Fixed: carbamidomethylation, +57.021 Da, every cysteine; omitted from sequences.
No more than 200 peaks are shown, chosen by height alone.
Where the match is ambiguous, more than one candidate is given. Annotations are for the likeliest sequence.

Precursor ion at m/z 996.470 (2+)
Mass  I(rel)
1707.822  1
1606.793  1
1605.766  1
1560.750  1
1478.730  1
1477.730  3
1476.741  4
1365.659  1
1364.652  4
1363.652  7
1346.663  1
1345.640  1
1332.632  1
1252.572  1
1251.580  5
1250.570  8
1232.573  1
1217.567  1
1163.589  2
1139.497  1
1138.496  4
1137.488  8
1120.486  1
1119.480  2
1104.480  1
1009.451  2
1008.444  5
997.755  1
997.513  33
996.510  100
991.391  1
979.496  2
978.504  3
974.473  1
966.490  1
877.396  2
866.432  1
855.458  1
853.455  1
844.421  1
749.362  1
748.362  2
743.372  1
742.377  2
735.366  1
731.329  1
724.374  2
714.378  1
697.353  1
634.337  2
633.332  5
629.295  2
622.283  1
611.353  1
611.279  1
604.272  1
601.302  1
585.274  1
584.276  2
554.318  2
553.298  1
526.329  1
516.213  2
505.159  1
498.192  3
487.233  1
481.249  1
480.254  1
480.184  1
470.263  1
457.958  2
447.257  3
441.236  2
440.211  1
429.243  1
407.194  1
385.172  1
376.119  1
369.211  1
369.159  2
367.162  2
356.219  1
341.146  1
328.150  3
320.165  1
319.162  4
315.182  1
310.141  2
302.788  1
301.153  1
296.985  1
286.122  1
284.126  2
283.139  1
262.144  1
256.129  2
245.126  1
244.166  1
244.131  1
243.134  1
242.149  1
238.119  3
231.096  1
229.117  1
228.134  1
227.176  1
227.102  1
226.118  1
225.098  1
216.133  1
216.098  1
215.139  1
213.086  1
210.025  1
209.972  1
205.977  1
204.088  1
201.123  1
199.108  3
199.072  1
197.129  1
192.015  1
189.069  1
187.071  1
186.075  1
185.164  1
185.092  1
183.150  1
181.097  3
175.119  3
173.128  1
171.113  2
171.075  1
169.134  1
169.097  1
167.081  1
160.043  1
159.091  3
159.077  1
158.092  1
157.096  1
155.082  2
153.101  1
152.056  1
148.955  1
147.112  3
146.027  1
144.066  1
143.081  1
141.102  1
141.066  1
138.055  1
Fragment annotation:
147.112,y1 +K
262.144,y2 +D
319.162,y3 +G
447.257,y4 +K
633.332,y5 +W
748.362,y6 +D
877.396,y7 +E
1008.444,y8 +M
1137.488,y9 +E
1250.570,y10 +I
1363.652,y11 +L
1476.741,y12 +L
1605.766,y13 +E
189.069,b2 +MG
286.122,b3 +P
516.213,b5 +TE
629.295,b6 +L
742.377,b7 +L
855.458,b8 +I
244.131,y2-H2O
301.153,y3-H2O
429.243,y4-H2O
731.329,y6-NH3
1119.480,y9-H2O
1232.573,y10-H2O
1345.640,y11-H2O
369.159,b4-H2O
611.279,b6-H2O
724.374,b7-H2O
966.490,b9-H2O
601.302,a6
155.082,int GP
171.113,int PT-CO
181.097,int PT-H2O
199.108,int PT
213.086,int TE-H2O
215.139,int EL-CO
227.176,int LL
231.096,int TE
238.119,int GPT-H2O
243.134,int EL
256.129,int GPT
310.141,int PTE-H2O
315.182,int WK
328.150,int PTE
356.219,int ELL
376.119,int MED
385.172,int GPTE
441.236,int PTEL
505.159,int EMED
554.318,int PTELL
159.091,W immonium
320.165,y3 M+1
634.337,y5 M+1
749.362,y6 M+1
1009.451,y8 M+1
1120.486,y9-H2O M+1
1138.496,y9 M+1
1139.497,y9 M+2
1251.580,y10 M+1
1252.572,y10 M+2
1364.652,y11 M+1
1365.659,y11 M+2
Assignment: MGPTELLIEMEDWKGDK - 90%
Modified residues: none
Monoisotopic mass: 1990.9380 Da
Explained intensity: 39%
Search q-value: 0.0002
Residues whose order the peaks leave open: M1-G2

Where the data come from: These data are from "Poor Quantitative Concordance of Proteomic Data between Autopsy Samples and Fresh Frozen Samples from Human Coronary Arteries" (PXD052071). Organism of origin: Homo sapiens. Recorded for this sample: material: left anterior descending coronary artery, distal segment. The protease here was trypsin. Note that the data were acquired on Q Exactive HF with HCD fragmentation.